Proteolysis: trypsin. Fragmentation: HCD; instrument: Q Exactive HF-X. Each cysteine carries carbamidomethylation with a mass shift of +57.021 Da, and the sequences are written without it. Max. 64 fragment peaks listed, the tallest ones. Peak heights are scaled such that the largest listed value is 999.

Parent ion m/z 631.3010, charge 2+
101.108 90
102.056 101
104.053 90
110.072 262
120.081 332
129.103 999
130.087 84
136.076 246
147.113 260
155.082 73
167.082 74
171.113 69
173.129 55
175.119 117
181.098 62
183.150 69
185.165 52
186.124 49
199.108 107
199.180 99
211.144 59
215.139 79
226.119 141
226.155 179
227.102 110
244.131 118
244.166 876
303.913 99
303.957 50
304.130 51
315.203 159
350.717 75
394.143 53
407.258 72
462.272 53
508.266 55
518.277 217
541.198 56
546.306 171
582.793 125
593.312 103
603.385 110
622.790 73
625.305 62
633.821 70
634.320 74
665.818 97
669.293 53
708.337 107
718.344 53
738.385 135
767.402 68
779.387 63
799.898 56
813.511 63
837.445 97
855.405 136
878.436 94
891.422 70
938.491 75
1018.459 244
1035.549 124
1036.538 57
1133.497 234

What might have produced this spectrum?
KDYFDMFAPK (confidence 0.99)

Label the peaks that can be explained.
- 101.108: a1
- 104.053: immonium M
- 120.081: immonium F
- 129.103: y1-H2O
- 130.087: y1-NH3
- 136.076: immonium Y
- 147.113: y1
- 226.119: b2-H2O
- 226.155: y2-H2O
- 227.102: b2-NH3
- 244.131: b2
- 244.166: y2
- 315.203: y3
- 394.143: int(FDM)
- 462.272: y4
- 593.312: y5
- 622.790: parent-NH3(2+)
- 669.293: b5
- 708.337: y6
- 855.405: y7
- 1133.497: y9